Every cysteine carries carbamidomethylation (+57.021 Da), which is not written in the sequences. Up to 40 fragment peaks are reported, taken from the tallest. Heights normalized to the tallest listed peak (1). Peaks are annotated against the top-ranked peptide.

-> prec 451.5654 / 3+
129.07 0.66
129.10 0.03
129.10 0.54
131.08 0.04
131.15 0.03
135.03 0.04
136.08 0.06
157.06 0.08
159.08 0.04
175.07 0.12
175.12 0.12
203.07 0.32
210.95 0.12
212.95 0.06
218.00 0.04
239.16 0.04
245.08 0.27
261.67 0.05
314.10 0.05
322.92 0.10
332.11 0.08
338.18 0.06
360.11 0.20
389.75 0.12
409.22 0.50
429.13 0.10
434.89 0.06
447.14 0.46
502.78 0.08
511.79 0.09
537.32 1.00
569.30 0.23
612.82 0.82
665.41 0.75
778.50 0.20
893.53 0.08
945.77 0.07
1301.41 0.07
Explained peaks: y1 175.12, y2 338.18, y3 409.22, y4 537.32, y5 665.41, y6 778.50, y6 2+ 389.75, y7 893.53, y8 2+ 511.79, y9 2+ 569.30, y10 2+ 612.82, b2 129.07, y8-H2O 2+ 502.78, int(AS-CO) 131.08, int(AS) 159.08, int(SD-CO) 175.07, int(SD) 203.07, int(DE) 245.08, int(SDE-H2O) 314.10, int(SDE) 332.11, int(DED) 360.11, int(SDED) 447.14, Y immonium 136.08
Peptide call: GASDEDIKKAYR
Certainty: 0.70
Alternative assignments: GASDEDLKKAYR (0.30)
Leucine and isoleucine cannot be told apart here.

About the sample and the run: The sample analysed here came from Homo sapiens. Proteolytic enzyme: trypsin. Fragmentation technique: HCD.